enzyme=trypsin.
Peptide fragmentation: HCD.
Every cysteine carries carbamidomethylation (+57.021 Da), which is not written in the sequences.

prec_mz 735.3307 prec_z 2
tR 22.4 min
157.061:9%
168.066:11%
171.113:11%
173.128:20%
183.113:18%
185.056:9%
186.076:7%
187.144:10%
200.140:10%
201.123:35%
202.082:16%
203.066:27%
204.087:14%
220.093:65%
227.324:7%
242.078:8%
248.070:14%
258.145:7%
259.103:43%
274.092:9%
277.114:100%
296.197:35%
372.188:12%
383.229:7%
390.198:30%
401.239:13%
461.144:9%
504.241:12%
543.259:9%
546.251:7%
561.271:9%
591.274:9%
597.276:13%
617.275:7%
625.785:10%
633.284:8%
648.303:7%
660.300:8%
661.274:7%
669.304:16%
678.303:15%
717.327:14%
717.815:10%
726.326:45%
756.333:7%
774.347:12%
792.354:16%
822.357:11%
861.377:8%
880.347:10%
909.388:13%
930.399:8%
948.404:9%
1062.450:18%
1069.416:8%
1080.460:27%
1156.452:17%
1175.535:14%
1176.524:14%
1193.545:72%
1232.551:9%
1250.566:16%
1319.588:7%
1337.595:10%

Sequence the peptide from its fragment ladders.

Precursor record: m/z 735.3307 | charge 2+ | neutral mass 1468.647 Da.

Reading from the C-terminal end, the y series starts at water plus a proton (19.018):
y2 220.093: +201.075 = a gap that could be N + S
y3 277.114: +57.021 = G
y4 390.198: +113.084 = L/I
y5 504.241: +114.043 = N
y6 591.274: +87.033 = S
y7 678.303: +87.029 = S
y9 822.357: +144.054 = a gap that could be G + S
y10 909.388: +87.031 = S
y11 1069.416: +160.028 = C(+57.02)
y12 1156.452: +87.036 = S
MH+ minus the last y ion: 313.20 = a gap (residues unknown)

b ions in order from the N-terminus, measured from a proton (1.007):
b2 201.123: +200.116 = a gap that could be L/I + S, or T + V
b4 401.239: +200.116 = a gap that could be L/I + S, or T + V
b5 561.271: +160.032 = C(+57.02)
b6 648.303: +87.032 = S
b8 792.354: +144.051 = a gap that could be G + S
b 1080.460: +288.106 = a gap that could be C(+57.02) + K, or C(+57.02) + Q
b 1193.545: +113.085 = L/I
b 1250.566: +57.021 = G
b 1337.595: +87.029 = S
Final b -> MH+ less water: 114.05 = N

Between the cleavages of b 201.123 and y 1156.452, by the precursor mass: 113.09 = L/I

From these steps alone: [200.116]LSCS[144.051]SSNLGSN. L stands for leucine or isoleucine, which have the same mass.

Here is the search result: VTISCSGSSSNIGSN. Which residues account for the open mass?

Gap 200.116 -> VT (200.116)
Gap 144.051 -> GS (144.053)
Calculated mass 1468.646 Da; observed 1468.647 Da.

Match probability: 0.99
Fragment assignments:
| m/z | ion |
|---|---|
| 171.113 | IG internal |
| 173.128 | a2 |
| 183.113 | b2-18 |
| 201.123 | b2 |
| 202.082 | y2-18 |
| 203.066 | y2-17 |
| 220.093 | y2 |
| 248.070 | SC internal |
| 258.145 | IGS internal |
| 259.103 | y3-18 |
| 277.114 | y3 |
| 296.197 | b3-18 |
| 372.188 | y4-18 |
| 383.229 | b4-18 |
| 390.198 | y4 |
| 401.239 | b4 |
| 504.241 | y5 |
| 543.259 | b5-18 |
| 561.271 | b5 |
| 591.274 | y6 |
| 648.303 | b6 |
| 660.300 | y7-18 |
| 661.274 | y7-17 |
| 678.303 | y7 |
| 726.326 | p-18^2 |
| 774.347 | b8-18 |
| 792.354 | b8 |
| 822.357 | y9 |
| 861.377 | b9-18 |
| 909.388 | y10 |
| 948.404 | b10-18 |
| 1062.450 | b11-18 |
| 1069.416 | y11 |
| 1080.460 | b11 |
| 1156.452 | y12 |
| 1175.535 | b12-18 |
| 1176.524 | b12-17 |
| 1193.545 | b12 |
| 1232.551 | b13-18 |
| 1250.566 | b13 |
| 1319.588 | b14-18 |
| 1337.595 | b14 |